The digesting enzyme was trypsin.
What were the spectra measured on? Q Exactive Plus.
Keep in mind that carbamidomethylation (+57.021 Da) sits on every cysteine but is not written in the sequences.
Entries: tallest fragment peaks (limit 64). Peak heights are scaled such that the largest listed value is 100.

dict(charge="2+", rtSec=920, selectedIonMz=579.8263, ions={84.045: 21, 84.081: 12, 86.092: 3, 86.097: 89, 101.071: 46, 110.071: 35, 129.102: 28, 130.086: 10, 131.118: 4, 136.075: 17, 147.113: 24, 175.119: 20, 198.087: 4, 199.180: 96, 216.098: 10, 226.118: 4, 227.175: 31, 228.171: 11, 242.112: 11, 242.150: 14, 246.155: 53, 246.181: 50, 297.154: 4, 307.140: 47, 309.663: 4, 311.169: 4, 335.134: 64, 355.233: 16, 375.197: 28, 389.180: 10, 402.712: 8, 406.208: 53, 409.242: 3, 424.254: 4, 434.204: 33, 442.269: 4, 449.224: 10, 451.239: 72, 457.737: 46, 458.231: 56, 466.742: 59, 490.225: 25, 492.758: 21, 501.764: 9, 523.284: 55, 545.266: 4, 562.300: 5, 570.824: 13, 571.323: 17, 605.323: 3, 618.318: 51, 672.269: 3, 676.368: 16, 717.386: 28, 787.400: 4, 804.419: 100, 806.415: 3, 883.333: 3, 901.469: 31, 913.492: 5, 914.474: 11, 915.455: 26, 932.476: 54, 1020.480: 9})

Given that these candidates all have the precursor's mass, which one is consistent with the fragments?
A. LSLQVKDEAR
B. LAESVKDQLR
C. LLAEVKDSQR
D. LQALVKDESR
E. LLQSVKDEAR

E, peptide LLQSVKDEAR. For the b and y ions, the match counts are 10 for A, 2 for B, 5 for C, 3 for D and 16 for E.

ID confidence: 99%
Ion assignments: y(7) = 804.419, a(2) = 199.180, imm(L/I) = 86.097, y(8)++ = 466.742, y(8)-NH3++ = 458.231, y(9)++ = 523.284, y(8) = 932.476, y(2) = 246.155, y(5) = 618.318, imm(Q) = 101.071, y(8)-H2O++ = 457.737, b(2) = 227.175, y(6) = 717.386, y(3) = 375.197, y(8)-NH3 = 915.455, y(4) = 490.225, imm(E-H2O) = 84.045, y(1) = 175.119, precursor-H2O++ iso1 = 571.323, b(3) = 355.233, internal LQ = 242.150, precursor-H2O++ = 570.824, imm(K-NH3) = 84.081, y(8)-H2O = 914.474, internal VK = 228.171, internal QS = 216.098, y(7)++ = 402.712, b(8) = 913.492, b(4)-H2O = 424.254, internal QS-H2O = 198.087, y(5)++ = 309.663, b(4) = 442.269